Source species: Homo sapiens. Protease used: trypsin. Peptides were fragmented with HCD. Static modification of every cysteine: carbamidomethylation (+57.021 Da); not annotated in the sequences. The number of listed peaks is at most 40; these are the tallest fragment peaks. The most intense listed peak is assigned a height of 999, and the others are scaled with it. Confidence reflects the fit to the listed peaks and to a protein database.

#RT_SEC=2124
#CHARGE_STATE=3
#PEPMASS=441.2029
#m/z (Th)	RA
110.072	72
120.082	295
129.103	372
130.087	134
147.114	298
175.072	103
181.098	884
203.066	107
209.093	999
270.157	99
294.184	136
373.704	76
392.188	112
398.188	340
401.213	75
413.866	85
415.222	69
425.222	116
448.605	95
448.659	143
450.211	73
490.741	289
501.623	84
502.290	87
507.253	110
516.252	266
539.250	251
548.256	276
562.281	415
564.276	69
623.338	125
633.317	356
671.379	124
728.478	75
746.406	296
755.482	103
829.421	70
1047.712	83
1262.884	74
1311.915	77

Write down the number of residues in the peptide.
A total of 11 residues.

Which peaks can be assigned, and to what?
147.11 -> y1 | 294.18 -> y2 | 425.22 -> y3 | 562.28 -> y4 | 633.32 -> y5 | 746.41 -> y6 | 373.70 -> y6^2+ | 490.74 -> y8^2+ | 548.26 -> y9^2+ | 398.19 -> y10^3+ | 129.10 -> y1-H2O | 130.09 -> y1-NH3 | 516.25 -> y9-CH4SO^2+ | 539.25 -> y9-H2O^2+ | 209.09 -> b2-H2O | 175.07 -> internal-DS-CO | 203.07 -> internal-DS | 110.07 -> immonium H | 120.08 -> immonium F

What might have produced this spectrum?
EPDSM(ox)LAHMFK, probability 0.99